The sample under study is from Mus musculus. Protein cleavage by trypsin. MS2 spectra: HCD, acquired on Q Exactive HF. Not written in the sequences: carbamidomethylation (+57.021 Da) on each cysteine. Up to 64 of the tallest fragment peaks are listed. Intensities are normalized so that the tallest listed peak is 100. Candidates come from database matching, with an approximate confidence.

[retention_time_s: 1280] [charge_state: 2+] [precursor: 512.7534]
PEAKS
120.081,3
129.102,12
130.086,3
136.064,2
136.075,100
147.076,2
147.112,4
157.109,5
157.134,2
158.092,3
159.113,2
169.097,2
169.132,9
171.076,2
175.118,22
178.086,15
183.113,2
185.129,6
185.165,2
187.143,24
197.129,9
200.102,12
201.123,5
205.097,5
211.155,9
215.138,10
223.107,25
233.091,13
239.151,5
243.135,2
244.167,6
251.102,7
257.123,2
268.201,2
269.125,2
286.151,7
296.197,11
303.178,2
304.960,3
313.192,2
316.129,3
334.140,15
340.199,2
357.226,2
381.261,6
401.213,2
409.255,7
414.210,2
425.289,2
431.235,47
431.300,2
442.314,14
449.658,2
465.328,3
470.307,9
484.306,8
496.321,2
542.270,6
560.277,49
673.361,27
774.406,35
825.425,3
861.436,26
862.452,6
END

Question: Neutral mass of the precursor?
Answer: Mass (neutral) 1023.492 Da, computed as (m/z − 1.00728) × 2.

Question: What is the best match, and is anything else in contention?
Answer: YSTLEGAQR
Confidence: 0.99

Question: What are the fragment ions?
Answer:
- y1+, 175.118
- y2+, 303.178
- y4+, 431.235
- y5+, 560.277
- y6+, 673.361
- y7+, 774.406
- y8+, 861.436
- b2+, 251.102
- y1-H2O+, 157.109
- y1-NH3+, 158.092
- y2-NH3+, 286.151
- y4-NH3+, 414.210
- y5-H2O+, 542.270
- b2-H2O+, 233.091
- b3-H2O+, 334.140
- a2+, 223.107
- int. TL-CO, 187.143
- int. TL-H2O, 197.129
- int. AQ, 200.102
- int. TL, 215.138
- int. LE, 243.135
- int. GAQ, 257.123
- immonium Y, 136.075

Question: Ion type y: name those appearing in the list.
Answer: y1, y2, y4, y5, y6, y7 and y8.